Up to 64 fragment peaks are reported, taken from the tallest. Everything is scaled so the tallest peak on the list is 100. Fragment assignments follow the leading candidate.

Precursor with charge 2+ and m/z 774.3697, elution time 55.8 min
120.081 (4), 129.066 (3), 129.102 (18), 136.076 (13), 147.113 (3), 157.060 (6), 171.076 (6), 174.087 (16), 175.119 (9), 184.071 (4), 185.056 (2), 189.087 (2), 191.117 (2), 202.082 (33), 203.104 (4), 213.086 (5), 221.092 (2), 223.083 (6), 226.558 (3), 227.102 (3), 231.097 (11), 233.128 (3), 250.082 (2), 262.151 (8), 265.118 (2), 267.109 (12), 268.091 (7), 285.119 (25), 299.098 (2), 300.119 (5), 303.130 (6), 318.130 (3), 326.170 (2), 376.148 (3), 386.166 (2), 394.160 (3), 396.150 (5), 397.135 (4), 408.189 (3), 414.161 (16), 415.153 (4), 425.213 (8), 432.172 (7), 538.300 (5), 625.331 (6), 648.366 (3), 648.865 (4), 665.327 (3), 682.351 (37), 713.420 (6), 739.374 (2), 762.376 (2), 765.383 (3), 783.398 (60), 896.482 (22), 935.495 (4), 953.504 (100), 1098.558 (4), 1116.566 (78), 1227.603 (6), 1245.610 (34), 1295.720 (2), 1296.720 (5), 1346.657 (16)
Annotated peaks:
| m/z | ion |
|---|---|
| 136.076 | imm. Y |
| 171.076 | int(ST-H2O) |
| 174.087 | a2 |
| 175.119 | y1 |
| 184.071 | b2-H2O |
| 185.056 | b2-NH3 |
| 189.087 | int(ST) |
| 202.082 | b2 |
| 203.104 | int(TE-CO) |
| 213.086 | int(TE-H2O) |
| 221.092 | int(YG) |
| 231.097 | int(TE) |
| 262.151 | y2 |
| 285.119 | b3-H2O |
| 300.119 | int(STE-H2O) |
| 303.130 | b3 |
| 318.130 | int(STE) |
| 376.148 | int(TEY-H2O) |
| 394.160 | int(TEY) |
| 408.189 | y3-NH3 |
| 414.161 | b4-H2O |
| 425.213 | y3 |
| 432.172 | b4 |
| 538.300 | y4 |
| 625.331 | y5 |
| 665.327 | y6-NH3 |
| 682.351 | y6 |
| 765.383 | y7-H2O |
| 783.398 | y7 |
| 896.482 | y8 |
| 935.495 | y9-H2O |
| 953.504 | y9 |
| 1098.558 | y10-H2O |
| 1116.566 | y10 |
| 1227.603 | y11-H2O |
| 1245.610 | y11 |
| 1346.657 | y12 |
Rank 1: NSTEYGLTGSLYSR, 99%
Mods: none | Precursor error: -1.0 ppm | Matched intensity: 83% | Cleavages seen: 12 of 13 | Protein: L-glutamate gamma-semialdehyde dehydrogenase (Ferpe_1995, H9UEV0) | Protein positions: 447-460 | Peptide ends: one end was not made by the enzyme | Order not fixed by the main ion series: N1-S2

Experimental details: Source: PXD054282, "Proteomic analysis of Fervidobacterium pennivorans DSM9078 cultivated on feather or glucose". Sampled organism(s): Fervidobacterium pennivorans DSM 9078. The sample: strain: DSM 9078; genome: CP003260. Peptides were generated by digestion with trypsin. The mass spectrometer was Orbitrap Exploris 480.